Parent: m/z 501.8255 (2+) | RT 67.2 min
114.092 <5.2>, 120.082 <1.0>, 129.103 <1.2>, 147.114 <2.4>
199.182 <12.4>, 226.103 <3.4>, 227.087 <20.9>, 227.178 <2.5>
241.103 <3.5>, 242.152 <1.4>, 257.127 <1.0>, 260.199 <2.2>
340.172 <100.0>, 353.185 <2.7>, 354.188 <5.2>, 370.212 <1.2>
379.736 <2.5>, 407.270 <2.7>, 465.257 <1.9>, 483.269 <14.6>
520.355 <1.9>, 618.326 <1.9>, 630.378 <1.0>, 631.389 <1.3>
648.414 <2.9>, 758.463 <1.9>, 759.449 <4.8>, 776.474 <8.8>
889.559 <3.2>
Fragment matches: y1 = 147.114; y2 = 260.199; y3 = 407.270; y4 = 520.355; y5 = 648.414; y6 = 776.474; y7 = 889.559; b2 = 227.178; y1-H2O = 129.103; y5-NH3 = 631.389; y6-NH3 = 759.449; a2 = 199.182; internal LQQ = 370.212; F immonium = 120.082
Suggested sequence: LLQQLFLK, probability 99%
Modifications: none; Chemical formula: C49H83N11O11; Mass error: +9.1 ppm; Explained intensity: 22%; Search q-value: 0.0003; From protein: BRCA2 and CDKN1A-interacting protein (BCCIP, Q9P287); Taxon: Homo sapiens; Neutral mass: 1001.636 Da; Residues whose order the peaks leave open: none

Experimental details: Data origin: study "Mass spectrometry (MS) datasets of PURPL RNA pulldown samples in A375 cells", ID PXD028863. The sample analysed here came from Homo sapiens. Conditions of this sample: strain: A375; material: cell lysate; treatment: RNA pulldown bait EGFP RNA (control); extract: RNA pulldown, in-gel trypsin digest. Enzyme: trypsin. Instrument: Orbitrap Fusion, HCD.